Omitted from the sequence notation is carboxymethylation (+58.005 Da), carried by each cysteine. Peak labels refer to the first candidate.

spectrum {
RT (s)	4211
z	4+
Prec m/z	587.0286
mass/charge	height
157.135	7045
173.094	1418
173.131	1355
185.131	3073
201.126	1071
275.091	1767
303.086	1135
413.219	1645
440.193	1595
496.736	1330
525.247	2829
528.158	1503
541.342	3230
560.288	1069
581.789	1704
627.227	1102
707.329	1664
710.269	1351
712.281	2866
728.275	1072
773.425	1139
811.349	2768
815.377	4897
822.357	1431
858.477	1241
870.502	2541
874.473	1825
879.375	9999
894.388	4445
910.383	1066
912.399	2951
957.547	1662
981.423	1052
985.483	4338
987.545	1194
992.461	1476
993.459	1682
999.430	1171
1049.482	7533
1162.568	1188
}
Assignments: y7 at 879.375, y9 at 1049.482, a2 at 157.135, y7-CH4SO at 815.377, b8-H2O at 894.388, y9-CH4SO at 985.483, b2 at 185.131, b8 at 912.399, b6 at 712.281, y9++ at 525.247, b7 at 811.349, y10++ at 581.789, b9-H2O at 993.459, y5 at 707.329, y3 at 413.219, y7++ at 440.193, internal CNHD at 528.158, y8 at 992.461, y6 at 822.357, internal TA at 173.094, internal VT-CO at 173.131, y8++ at 496.736, y10 at 1162.568, internal VT at 201.126, y4 at 560.288
Peptide call: ALCNHDVTVTAIGIGDM[Oxidation]FHEK
Conf.: 0.99
Explained intensity: 76%; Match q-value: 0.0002; Residues the ladder does not order: A1-L2, C3-D6, V9-A11, H19-K21

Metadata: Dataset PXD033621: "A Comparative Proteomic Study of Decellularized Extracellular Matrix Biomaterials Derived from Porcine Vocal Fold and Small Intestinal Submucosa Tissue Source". Material from Sus scrofa was analysed. Experimental condition: material: small intestinal submucosa; treatment: decellularized (commercial). Peptides were produced with trypsin as the protease. The spectra were recorded on Orbitrap Fusion.